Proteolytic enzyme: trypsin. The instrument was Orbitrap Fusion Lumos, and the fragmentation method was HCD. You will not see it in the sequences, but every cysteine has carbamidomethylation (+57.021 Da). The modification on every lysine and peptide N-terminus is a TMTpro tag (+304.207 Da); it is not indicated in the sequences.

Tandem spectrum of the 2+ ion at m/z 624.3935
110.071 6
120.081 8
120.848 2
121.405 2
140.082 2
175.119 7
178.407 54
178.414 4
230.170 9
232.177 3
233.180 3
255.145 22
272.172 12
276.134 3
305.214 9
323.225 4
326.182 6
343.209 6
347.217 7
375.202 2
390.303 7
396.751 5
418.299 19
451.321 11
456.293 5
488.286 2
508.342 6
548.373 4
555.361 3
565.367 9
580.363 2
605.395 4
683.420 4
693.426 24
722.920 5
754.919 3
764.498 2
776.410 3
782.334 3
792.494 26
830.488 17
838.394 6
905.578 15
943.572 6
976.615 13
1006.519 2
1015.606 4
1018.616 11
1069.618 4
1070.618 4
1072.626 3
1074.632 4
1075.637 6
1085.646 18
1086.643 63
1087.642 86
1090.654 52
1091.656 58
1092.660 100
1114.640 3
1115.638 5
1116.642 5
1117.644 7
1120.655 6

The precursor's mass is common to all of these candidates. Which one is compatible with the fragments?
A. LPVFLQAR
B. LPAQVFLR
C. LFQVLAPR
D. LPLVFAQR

C, that is, LFQVLAPR. b and y ions with a match: 3 for A, 3 for B, 13 for C and 3 for D.

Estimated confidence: confident
Peaks accounted for:
m/z 175.119: y1
m/z 272.172: y2
m/z 343.209: y3
m/z 456.293: y4
m/z 555.361: y5
m/z 683.420: y6
m/z 830.488: y7
m/z 418.299: b1
m/z 565.367: b2
m/z 693.426: b3
m/z 792.494: b4
m/z 905.578: b5
m/z 976.615: b6
m/z 255.145: y2-NH3
m/z 326.182: y3-NH3
m/z 390.303: a1
m/z 764.498: a4
m/z 375.202: int FQV
m/z 488.286: int FQVL
m/z 120.081: imm F
m/z 305.214: tag ion